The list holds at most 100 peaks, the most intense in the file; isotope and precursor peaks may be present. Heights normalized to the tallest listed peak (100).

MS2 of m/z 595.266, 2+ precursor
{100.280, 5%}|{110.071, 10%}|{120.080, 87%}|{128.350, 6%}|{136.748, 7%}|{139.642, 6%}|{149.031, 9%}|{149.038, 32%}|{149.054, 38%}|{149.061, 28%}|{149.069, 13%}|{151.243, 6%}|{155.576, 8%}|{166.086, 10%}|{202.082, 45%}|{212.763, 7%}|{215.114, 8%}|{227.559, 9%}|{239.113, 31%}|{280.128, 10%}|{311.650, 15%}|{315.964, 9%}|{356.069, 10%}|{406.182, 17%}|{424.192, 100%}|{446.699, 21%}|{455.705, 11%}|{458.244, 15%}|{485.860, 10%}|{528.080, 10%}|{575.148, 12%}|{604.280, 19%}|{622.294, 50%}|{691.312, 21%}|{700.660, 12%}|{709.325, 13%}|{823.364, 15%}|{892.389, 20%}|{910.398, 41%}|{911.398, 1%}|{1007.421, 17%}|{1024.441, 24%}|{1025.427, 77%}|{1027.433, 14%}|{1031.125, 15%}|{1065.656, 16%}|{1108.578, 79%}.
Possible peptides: {"HTANPTSNSNF": 0.99}
Bonds covered: 7 of 10
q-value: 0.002
Source protein: CCR4-NOT transcription complex subunit 4 (CNOT4, O95628)
Species: Homo sapiens
Stretches of unproven order: H1-T2, A3-N4, P5-T6
Marked peaks: immonium H = 110.071, immonium F = 120.080, y1 = 166.086, SN internal = 202.082, b2 = 239.113, y2 = 280.128, b6²⁺ = 311.650, b4-H2O = 406.182, b4 = 424.192, b9-H2O²⁺ = 446.699, b9²⁺ = 455.705, b6-H2O = 604.280, b6 = 622.294, b7-H2O = 691.312, b7 = 709.325, b8 = 823.364, b9-H2O = 892.389, b9 = 910.398, b9 isotope = 911.398, b10-NH3 = 1007.421, b10 = 1024.441

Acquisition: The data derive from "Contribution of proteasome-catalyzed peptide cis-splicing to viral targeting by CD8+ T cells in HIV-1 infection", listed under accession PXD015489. Sample: Homo sapiens. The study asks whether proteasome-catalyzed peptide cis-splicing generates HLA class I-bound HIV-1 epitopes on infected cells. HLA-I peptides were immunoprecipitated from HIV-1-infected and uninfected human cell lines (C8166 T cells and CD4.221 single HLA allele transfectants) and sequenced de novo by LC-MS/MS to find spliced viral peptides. Sample conditions: strain: CD4.221 HLA-C*03:03 transfectant; material: B cell line cells; treatment: HIV-1 NL4-3 infection; extract: HLA class I-bound peptides (W6/32 immunoprecipitation). Undigested sample; no protease applied. The mass spectrometer was Orbitrap Fusion Lumos.